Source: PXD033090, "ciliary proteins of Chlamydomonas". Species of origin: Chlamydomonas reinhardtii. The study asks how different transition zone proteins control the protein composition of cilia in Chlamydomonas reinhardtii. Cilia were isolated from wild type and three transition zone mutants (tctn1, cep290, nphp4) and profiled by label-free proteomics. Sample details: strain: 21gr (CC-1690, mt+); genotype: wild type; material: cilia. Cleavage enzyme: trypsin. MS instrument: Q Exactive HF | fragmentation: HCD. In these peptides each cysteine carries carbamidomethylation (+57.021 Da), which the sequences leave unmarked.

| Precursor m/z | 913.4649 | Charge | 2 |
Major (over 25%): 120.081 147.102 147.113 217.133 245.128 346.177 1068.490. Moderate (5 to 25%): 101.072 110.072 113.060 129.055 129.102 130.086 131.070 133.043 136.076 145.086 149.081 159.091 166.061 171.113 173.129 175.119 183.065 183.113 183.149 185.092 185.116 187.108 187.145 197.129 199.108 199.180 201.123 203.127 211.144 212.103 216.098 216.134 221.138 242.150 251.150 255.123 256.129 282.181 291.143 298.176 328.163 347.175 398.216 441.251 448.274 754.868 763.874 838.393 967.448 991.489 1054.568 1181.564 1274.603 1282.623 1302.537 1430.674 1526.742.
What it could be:
- ISVPFTLTECTETSIK, 0.99
Elemental formula: C80H132N18O28S
Monoisotopic mass: 1824.9179 Da
Error: -1.5 ppm
Intensity explained: 38%
Source protein: Pherophorin domain-containing protein (CHLRE_17g717850v5, A0A2K3CQ34)
Species: Chlamydomonas reinhardtii
Measured neutral mass: 1824.915 Da
Residues the ladder does not order: I1-S2, P4-F5, C10-E12, T13-I15
Peak labels:
ion	m/z
imm(F)	120.08
y1-H2O	129.10
y1-NH3	130.09
imm(C(cam))	133.04
y1	147.11
a2	173.13
b2-H2O	183.11
b2	201.12
b3-H2O	282.18
internal-PFT-H2O	328.16
internal-PFT	346.18
y4	448.27
y13-H2O^2	754.87
y13^2	763.87
y7	838.39
y8	967.45
y9	1068.49
y10	1181.56
y11	1282.62
y13	1526.74